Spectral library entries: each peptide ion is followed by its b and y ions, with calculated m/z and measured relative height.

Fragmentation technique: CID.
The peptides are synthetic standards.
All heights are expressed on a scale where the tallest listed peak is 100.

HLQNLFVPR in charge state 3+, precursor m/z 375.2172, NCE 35
126.079 1 b2²⁺
136.589 1 y2²⁺
175.119 24 y1
186.124 2 y3²⁺
190.108 1 b3²⁺
247.130 5 b4²⁺
251.150 1 b2
259.658 18 y4²⁺
272.172 12 y2
303.672 65 b5²⁺
316.200 4 y5²⁺
371.240 6 y3
379.209 1 b3
426.740 10 b7²⁺
437.251 1 y7²⁺
475.266 7 b8²⁺
493.252 47 b4
518.309 100 y4
606.336 27 b5
631.393 1 y5
753.404 2 b6
852.473 1 b7

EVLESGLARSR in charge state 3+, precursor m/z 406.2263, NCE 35
131.579 1 y2²⁺
175.119 2 y1
229.118 3 b2
245.148 6 y4²⁺
262.151 1 y2
301.690 3 y5²⁺
330.201 91 y6²⁺
342.202 2 b3
373.717 95 y7²⁺
418.252 1 y3
438.238 100 y8²⁺
471.245 2 b4
489.289 2 y4
494.780 27 y9²⁺
544.315 3 y10²⁺
602.373 3 y5
615.298 3 b6
799.420 1 b8

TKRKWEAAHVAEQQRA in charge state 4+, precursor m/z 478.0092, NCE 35
172.120 1 b4³⁺
193.629 1 b3²⁺
230.150 1 b2
234.147 1 b5³⁺
246.156 1 y2
251.640 1 y4²⁺
257.677 4 b4²⁺
277.161 2 b6³⁺
300.840 1 b7³⁺
313.498 1 y8³⁺
316.162 1 y5²⁺
324.519 1 b8³⁺
350.716 5 b5²⁺
351.680 1 y6²⁺
360.856 12 y10³⁺
370.205 15 b9³⁺
374.215 2 y3
386.251 2 b3
401.214 10 y7²⁺
403.228 10 b10³⁺
415.238 6 b6²⁺
465.897 6 y12³⁺
469.744 38 y8²⁺
469.921 38 b12³⁺
486.275 5 b8²⁺
502.273 11 y4
505.262 3 y9²⁺
508.595 2 y13³⁺
512.607 2 b13³⁺
514.346 6 b4
540.781 15 y10²⁺
554.804 100 b9²⁺
555.294 76 b14³⁺
560.629 17 y14³⁺
603.327 6 y15³⁺
604.338 22 b10²⁺
605.302 12 y11²⁺
607.327 1 b15³⁺
631.316 10 y5
639.857 2 b11²⁺
698.342 5 y12²⁺
700.425 1 b5
702.353 28 y6
704.378 2 b12²⁺
762.389 1 y13²⁺
768.408 3 b13²⁺
801.421 4 y7
829.468 1 b6
832.437 1 b14²⁺
840.440 1 y14²⁺
900.505 1 b7
910.487 1 b15²⁺
938.480 1 y8
971.542 1 b8
1009.517 1 y9
1080.554 1 y10

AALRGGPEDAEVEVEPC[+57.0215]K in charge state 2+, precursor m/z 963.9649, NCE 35
307.143 3 y2
404.196 51 y3
412.267 3 b4
434.220 1 b9²⁺
469.288 2 b5
526.310 2 b6
533.239 8 y4
534.259 3 b11²⁺
583.794 2 b12²⁺
623.362 1 b7
632.307 8 y5
648.315 2 b13²⁺
701.314 1 y12²⁺
729.824 1 y13²⁺
752.405 10 b8
758.335 1 y14²⁺
761.350 11 y6
762.370 2 b15²⁺
810.897 1 b16²⁺
836.386 2 y15²⁺
860.418 11 y7
867.432 53 b9
892.928 2 y16²⁺
928.446 3 y17²⁺
938.469 5 b10
989.461 2 y8
1060.498 35 y9
1067.512 18 b11
1166.580 19 b12
1175.525 6 y10
1295.623 29 b13
1304.568 1 y11
1394.691 29 b14
1401.620 2 y12
1458.642 1 y13
1515.663 5 y14
1523.734 100 b15
1671.764 1 y15
1780.817 2 b17